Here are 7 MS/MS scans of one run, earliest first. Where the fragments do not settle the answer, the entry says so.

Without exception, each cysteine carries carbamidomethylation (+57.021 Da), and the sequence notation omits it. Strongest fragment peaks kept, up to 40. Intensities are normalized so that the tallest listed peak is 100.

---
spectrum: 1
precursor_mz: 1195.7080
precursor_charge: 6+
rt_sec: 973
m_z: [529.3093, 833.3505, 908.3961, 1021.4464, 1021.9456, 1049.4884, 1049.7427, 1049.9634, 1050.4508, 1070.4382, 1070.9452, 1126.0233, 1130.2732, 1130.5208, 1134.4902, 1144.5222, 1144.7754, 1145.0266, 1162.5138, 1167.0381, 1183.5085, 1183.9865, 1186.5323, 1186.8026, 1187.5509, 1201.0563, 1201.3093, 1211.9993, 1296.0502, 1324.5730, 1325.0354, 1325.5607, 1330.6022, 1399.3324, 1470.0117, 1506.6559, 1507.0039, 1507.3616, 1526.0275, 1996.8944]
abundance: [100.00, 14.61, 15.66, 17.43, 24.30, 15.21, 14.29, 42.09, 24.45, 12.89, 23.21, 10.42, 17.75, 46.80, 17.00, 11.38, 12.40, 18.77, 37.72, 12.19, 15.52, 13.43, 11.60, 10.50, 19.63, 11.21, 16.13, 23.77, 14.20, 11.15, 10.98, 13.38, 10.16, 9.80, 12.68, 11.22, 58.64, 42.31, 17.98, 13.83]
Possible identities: unknown

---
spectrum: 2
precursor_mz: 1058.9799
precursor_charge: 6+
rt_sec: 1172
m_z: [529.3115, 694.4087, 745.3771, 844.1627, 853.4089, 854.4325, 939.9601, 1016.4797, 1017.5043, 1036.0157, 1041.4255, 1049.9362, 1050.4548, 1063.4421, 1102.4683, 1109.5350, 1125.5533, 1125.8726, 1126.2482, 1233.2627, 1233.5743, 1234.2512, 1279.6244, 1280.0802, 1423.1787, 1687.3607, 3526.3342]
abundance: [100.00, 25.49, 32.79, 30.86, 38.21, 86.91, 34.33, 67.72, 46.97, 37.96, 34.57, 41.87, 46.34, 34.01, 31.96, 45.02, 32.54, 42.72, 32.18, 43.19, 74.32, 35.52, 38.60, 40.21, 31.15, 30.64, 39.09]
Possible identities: no confident match

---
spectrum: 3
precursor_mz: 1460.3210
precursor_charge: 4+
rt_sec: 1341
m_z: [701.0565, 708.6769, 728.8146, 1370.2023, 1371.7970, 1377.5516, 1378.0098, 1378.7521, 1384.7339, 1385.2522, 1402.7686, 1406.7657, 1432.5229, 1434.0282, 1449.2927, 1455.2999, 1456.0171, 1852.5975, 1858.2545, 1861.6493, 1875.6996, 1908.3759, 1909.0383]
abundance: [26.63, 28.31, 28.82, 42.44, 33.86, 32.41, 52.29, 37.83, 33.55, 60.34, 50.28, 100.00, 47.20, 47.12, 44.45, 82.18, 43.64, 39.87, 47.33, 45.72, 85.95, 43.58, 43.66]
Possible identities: no reliable match

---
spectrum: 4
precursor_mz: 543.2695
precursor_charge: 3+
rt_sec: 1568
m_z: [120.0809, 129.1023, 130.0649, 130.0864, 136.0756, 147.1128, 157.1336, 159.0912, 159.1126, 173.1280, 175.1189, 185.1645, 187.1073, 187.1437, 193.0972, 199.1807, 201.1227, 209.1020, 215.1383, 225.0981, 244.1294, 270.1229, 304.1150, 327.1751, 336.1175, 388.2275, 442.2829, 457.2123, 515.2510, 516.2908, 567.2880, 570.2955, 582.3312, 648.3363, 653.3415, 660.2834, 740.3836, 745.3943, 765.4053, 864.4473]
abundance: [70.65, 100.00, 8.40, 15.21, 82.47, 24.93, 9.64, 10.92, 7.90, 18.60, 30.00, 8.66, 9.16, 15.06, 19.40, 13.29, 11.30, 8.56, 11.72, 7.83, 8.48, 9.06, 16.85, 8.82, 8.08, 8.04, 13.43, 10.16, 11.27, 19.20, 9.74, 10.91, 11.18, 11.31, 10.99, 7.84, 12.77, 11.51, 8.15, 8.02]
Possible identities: unassigned

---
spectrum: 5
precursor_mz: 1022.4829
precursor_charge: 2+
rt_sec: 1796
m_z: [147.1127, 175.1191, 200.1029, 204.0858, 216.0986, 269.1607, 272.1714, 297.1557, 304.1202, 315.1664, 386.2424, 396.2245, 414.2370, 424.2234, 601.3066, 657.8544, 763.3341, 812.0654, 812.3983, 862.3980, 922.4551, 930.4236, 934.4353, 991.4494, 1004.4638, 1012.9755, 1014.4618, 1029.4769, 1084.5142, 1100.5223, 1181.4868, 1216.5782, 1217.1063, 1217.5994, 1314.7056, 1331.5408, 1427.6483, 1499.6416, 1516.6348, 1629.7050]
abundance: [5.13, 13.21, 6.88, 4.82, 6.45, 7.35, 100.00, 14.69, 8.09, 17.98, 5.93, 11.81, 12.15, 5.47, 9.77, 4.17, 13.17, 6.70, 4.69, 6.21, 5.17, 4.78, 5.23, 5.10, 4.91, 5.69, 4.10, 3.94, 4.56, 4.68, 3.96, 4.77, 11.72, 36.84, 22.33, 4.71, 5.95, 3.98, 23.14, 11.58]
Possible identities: no peptide assigned

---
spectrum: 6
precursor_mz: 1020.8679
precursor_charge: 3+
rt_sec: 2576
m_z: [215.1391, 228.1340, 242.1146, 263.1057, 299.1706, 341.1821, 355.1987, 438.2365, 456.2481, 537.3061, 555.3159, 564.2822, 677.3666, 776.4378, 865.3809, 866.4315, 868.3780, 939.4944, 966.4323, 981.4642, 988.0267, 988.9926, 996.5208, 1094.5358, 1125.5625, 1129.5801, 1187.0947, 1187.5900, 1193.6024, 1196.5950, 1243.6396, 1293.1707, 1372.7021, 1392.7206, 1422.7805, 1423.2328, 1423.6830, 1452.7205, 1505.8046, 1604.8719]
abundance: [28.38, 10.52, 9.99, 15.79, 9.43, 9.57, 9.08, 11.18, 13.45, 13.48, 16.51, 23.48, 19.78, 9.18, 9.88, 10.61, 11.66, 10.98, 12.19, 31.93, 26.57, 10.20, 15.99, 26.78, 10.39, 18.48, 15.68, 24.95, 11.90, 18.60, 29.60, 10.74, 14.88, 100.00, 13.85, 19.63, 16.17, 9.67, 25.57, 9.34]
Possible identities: no reliable match

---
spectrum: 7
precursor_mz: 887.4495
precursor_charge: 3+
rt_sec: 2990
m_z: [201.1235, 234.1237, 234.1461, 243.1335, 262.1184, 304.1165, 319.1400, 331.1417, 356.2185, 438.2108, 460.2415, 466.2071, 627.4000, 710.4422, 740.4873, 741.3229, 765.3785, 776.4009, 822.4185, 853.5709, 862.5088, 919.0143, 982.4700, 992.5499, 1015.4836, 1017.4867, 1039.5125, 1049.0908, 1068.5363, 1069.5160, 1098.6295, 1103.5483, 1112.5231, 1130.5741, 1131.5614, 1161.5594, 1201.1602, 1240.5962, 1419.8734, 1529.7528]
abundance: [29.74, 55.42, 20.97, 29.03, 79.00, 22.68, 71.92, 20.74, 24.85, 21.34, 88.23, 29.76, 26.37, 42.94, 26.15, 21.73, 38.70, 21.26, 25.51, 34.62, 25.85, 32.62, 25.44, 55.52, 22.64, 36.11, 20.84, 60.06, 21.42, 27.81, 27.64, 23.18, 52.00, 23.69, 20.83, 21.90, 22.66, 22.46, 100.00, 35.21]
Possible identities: no reliable match

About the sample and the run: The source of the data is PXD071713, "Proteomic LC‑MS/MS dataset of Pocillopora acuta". The sample was sourced from Pocillopora acuta. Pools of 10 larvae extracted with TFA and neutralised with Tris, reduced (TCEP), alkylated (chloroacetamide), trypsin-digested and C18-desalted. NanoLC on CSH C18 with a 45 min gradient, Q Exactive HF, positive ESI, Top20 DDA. The sample: material: whole larvae (pool of 10); time: stage 4 settler. The digest was prepared with trypsin. The fragmentation method was HCD, and the measurements were made on Q Exactive HF.